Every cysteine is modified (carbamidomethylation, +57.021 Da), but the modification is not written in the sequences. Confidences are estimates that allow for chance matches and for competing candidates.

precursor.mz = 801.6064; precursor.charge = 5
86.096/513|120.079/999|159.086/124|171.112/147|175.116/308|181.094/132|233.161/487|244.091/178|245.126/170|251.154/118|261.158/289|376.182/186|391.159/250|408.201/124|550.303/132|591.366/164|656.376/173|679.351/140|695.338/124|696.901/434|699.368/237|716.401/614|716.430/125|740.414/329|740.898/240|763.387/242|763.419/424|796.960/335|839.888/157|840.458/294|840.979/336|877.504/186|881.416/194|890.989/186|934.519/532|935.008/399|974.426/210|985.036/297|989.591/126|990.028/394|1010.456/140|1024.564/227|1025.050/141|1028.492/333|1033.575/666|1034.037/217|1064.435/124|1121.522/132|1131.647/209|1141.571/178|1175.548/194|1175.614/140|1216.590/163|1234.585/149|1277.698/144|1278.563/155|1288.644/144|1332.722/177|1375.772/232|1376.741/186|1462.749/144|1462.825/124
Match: LFDQFFGEHLLESDLFPTSTSLSPFYLRPPSFLR, probability 90%
Modifications: none
Chemical formula: C191H275N43O52
Mass error: -6.0 ppm
Source protein: Alpha-crystallin B chain (CRYAB, P02511)
Protein positions: 23-56
Precursor neutral mass: 4002.996 Da
Interpreted peaks: y1+ +R at 175.116, y6+ at 716.401, y11++ at 696.901, y12++ +S at 740.414, y13++ +L at 796.960, y14++ +S at 840.458, y15++ +T at 890.989, y16++ +S at 934.519, y17++ +T at 985.036, y18++ +P at 1033.575, b2+ +LF at 261.158, b3+ +D at 376.182, b9+ at 1121.522, b10+ +L at 1234.585, b14++ at 839.888, y9-NH3+ at 1131.647, y10-H2O+ at 1277.698, y11-NH3+ at 1375.772, y18-H2O++ at 1024.564, y18-NH3++ at 1025.050, y24-H2O++ at 1376.741, b10-H2O+ at 1216.590, a2+ at 233.161, int DQ at 244.091, int FP at 245.126, int FDQ at 391.159, immonium L/I at 86.096, immonium F at 120.079

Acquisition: The sample was prepared from Homo sapiens. The protease used was trypsin. Data were collected on TripleTOF 5600.